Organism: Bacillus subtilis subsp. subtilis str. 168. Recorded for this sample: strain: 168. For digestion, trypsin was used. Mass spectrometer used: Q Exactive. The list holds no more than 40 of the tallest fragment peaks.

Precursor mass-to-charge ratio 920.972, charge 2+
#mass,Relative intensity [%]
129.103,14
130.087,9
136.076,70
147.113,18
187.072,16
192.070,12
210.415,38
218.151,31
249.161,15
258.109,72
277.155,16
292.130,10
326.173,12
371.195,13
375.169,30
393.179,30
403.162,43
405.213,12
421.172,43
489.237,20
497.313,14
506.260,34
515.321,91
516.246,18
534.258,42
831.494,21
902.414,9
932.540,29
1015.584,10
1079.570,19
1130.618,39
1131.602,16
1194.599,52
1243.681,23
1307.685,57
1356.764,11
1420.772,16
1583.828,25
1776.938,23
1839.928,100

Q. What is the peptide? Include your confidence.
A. EGAYLIDM[Oxidation]TTSKPSLAK
Estimated probability: 99%
Alternative assignments: none close

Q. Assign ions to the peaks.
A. 129.103 is y1-H2O | 130.087 is y1-NH3 | 136.076 is immonium Y | 147.113 is y1 | 187.072 is b2 | 218.151 is y2 | 249.161 is int(YL-CO) | 258.109 is b3 | 277.155 is int(YL) | 292.130 is int(GAY) | 393.179 is a4 | 403.162 is b4-H2O | 405.213 is int(GAYL) | 421.172 is b4 | 489.237 is int(LIDM[Oxidation]) | 497.313 is y5-H2O | 506.260 is a5 | 515.321 is y5 | 516.246 is b5-H2O | 534.258 is b5 | 831.494 is y8 | 932.540 is y9 | 1015.584 is y10-CH4SO | 1079.570 is y10 | 1194.599 is y11 | 1307.685 is y12 | 1420.772 is y13 | 1583.828 is y14

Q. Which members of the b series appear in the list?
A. b2, b3, b4 and b5.

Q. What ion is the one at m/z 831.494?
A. At m/z 831.494: y8, corresponding to the last 8 residues (TSKPSLAK), charge 1+.